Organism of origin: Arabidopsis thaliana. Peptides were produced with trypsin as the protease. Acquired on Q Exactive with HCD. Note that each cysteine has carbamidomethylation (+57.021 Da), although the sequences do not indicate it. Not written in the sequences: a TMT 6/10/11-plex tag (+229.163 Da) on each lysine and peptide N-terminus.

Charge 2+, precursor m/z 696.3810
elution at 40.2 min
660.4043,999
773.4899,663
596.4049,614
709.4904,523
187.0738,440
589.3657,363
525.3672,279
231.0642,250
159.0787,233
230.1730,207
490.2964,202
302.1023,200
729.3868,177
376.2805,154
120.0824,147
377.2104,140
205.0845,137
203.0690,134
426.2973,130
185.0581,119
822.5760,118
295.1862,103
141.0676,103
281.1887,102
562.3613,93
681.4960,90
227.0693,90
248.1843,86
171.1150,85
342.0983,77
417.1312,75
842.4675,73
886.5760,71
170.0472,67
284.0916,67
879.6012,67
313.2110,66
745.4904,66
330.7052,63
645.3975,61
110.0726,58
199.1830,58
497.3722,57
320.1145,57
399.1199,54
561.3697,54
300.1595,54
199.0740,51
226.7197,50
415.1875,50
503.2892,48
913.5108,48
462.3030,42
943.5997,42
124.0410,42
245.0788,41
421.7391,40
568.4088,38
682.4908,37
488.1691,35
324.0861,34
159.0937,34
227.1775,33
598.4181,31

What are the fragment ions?
187.0738 -> y2-H2O+; 205.0845 -> y2+; 230.1730 -> cleaved tag; 300.1595 -> LGE internal; 302.1023 -> y3-H2O+; 320.1145 -> y3+; 377.2104 -> b1+; 415.1875 -> LGED internal; 417.1312 -> GEDD internal; 426.2973 -> b2-CH4SO+; 462.3030 -> a2+; 488.1691 -> y5-H2O+; 490.2964 -> b2+; 525.3672 -> b3-CH4SO+; 561.3697 -> a3+; 589.3657 -> b3+; 596.4049 -> b4-CH4SO+; 660.4043 -> b4+; 709.4904 -> b5-CH4SO+; 745.4904 -> a5+; 773.4899 -> b5+; 822.5760 -> b6-CH4SO+; 879.6012 -> b7-CH4SO+; 886.5760 -> b6+; 943.5997 -> b7+

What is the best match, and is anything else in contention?
M(ox)LVALLGEDDA - 0.99

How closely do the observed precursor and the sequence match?
+18.5 ppm, based on a calculated m/z of 696.3681.

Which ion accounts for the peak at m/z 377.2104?
Ion b1+ is the peak at m/z 377.2104: the first residue (M), charge 1+.

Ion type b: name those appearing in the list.
b1, b2, b3, b4, b5, b6 and b7.

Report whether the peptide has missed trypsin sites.
The peptide contains none.